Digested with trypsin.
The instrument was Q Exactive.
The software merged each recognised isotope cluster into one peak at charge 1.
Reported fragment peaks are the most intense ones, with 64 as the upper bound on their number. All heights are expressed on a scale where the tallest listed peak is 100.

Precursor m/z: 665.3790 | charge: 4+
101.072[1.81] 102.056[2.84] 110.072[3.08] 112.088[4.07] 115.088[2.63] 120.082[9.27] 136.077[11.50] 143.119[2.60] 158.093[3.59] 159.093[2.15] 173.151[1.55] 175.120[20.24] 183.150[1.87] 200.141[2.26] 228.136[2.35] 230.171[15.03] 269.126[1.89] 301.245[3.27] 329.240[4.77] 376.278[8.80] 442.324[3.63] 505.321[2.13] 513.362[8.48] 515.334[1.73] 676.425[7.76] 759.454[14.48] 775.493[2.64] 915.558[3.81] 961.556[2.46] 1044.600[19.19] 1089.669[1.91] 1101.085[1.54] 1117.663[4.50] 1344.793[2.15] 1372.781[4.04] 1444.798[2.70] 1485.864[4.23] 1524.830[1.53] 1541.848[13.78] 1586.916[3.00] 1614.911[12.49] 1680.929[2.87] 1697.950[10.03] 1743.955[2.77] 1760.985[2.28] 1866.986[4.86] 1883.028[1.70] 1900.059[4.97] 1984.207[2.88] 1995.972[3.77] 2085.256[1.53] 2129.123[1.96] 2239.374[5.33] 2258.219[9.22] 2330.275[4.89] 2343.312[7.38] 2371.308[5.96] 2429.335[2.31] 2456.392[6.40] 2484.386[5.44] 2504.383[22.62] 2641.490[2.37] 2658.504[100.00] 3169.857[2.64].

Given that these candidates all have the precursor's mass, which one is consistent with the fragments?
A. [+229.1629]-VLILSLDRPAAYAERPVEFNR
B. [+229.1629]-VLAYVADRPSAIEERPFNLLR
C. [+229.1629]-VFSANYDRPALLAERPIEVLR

Candidate B. The b and y ions that match come to 5 for A, 24 for B and 5 for C.

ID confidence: 0.99
Peak assignments: 175.120 [y1]; 515.334 [y4]; 759.454 [y6]; 915.558 [y7]; 1044.600 [y8]; 1444.798 [y12]; 1541.848 [y13]; 1697.950 [y14]; 2330.275 [y20]; 329.240 [b1]; 442.324 [b2]; 513.362 [b3]; 676.425 [b4]; 775.493 [b5]; 961.556 [b7]; 1117.663 [b8]; 1372.781 [b11]; 1485.864 [b12]; 1614.911 [b13]; 1743.955 [b14]; 1900.059 [b15]; 2258.219 [b18]; 2371.308 [b19]; 2484.386 [b20]; 158.093 [y1-NH3]; 1524.830 [y13-NH3]; 1680.929 [y14-NH3]; 1866.986 [y16-NH3]; 2129.123 [y18-NH3]; 1883.028 [b15-NH3]; 301.245 [a1]; 1089.669 [a8]; 1344.793 [a11]; 1586.916 [a13]; 2343.312 [a19]; 2456.392 [a20]; 2658.504 [precursor]; 200.141 [internal NL-CO]; 228.136 [internal NL]; 102.056 [E immonium]; 112.088 [R-NH3 immonium]; 120.082 [F immonium]; 136.077 [Y immonium]; 230.171 [cleaved tag]